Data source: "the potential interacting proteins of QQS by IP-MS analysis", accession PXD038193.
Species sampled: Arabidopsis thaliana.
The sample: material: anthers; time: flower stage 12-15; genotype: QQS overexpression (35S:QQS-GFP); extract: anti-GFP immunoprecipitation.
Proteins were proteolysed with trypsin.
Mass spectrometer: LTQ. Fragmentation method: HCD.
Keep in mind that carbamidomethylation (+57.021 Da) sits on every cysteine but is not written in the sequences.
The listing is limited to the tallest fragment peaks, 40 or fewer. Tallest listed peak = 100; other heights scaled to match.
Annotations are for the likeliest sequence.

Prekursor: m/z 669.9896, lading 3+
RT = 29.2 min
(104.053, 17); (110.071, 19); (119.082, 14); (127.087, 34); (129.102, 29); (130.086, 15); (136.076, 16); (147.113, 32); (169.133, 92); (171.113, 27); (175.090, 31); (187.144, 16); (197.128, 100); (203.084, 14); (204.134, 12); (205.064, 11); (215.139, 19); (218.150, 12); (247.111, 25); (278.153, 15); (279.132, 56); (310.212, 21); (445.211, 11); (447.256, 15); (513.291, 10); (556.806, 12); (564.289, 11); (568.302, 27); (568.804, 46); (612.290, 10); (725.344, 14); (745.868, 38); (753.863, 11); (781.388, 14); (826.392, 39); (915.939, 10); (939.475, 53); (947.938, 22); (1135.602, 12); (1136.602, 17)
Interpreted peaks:
y13(2+): 745.87
y1: 147.11
y1-18: 129.10
b2: 171.11
y17(2+): 947.94
imm. H: 110.07
imm. M: 104.05
imm. Y: 136.08
y2: 278.15
y1-17: 130.09
y14(2+): 781.39
y17-64(2+): 915.94
y10(2+): 612.29
Likeliest peptide: IGM(ox)EAPGIHETTYNSIMK
Match confidence: 90%
Molecular formula: C86H138N22O29S2
Mass error: +1.4 ppm
Share of listed intensity explained: 27%
Bonds covered: 7 of 17
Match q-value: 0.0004
Residues whose order the peaks leave open: M3-E4, P6-I8, H9-I16